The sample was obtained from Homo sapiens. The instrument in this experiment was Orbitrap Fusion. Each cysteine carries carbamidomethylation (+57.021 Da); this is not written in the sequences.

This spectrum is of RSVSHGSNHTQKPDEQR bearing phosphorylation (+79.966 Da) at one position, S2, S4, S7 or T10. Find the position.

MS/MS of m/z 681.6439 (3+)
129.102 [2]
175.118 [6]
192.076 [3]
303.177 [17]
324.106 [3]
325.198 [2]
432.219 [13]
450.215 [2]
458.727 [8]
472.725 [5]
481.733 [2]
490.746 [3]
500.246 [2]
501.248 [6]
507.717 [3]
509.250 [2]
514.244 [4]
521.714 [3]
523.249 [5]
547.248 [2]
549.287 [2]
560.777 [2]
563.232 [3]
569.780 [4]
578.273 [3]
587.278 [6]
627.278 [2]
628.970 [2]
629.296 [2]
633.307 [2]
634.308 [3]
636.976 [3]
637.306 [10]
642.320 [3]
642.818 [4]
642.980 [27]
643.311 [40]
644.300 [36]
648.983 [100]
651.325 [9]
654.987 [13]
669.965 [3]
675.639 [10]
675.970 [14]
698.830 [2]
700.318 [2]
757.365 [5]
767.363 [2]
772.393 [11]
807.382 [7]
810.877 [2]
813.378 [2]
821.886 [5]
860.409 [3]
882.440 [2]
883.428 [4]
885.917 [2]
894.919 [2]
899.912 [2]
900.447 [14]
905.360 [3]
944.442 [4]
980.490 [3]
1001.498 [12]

Modification site S2, peptide RS(ph)VSHGSNHTQKPDEQR. Localization to S2 is in line with b2 at 324.106, y14++ at 810.877 and y15++ at 860.409; localization to S4 is not. Compatible with b2 at 324.106, y12++ at 698.830 and y15++ at 860.409: S2. Not compatible: S7. Looking at y8++ at 501.248, y9++ at 569.780 and y8 at 1001.498, the match is with S2, not with T10.

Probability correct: 95%
Explained peaks: prec-H3PO4+++ (648.983), y5 (644.300), y2 (303.177), prec-NH3+++ (675.970), y7 (900.447), y3 (432.219), y8 (1001.498), y6 (772.393), prec-H2O+++ (675.639), b12-H3PO4++ (651.325), b8-H3PO4 (807.382), y8++ (501.248), y1 (175.118), b11-H3PO4++ (587.278), b15-H3PO4++ (821.886), b9-H3PO4++ (472.725), b10-H3PO4++ (523.249), b14-H3PO4++ (757.365), y9++ (569.780), b9-H3PO4 (944.442), y7-NH3 (883.428), b10-H2O++ (563.232), b9++ (521.714), b2 (324.106), y15++ (860.409), b8 (905.360), y9-H2O++ (560.777), y12++ (698.830), y5-NH3 (627.278), b12++ (700.318), y7-H2O (882.440), b3-H3PO4 (325.198), y13++ (767.363), b16-H3PO4++ (885.917), b5-H3PO4 (549.287), y16-H3PO4++ (894.919), y14++ (810.877), y4 (547.248)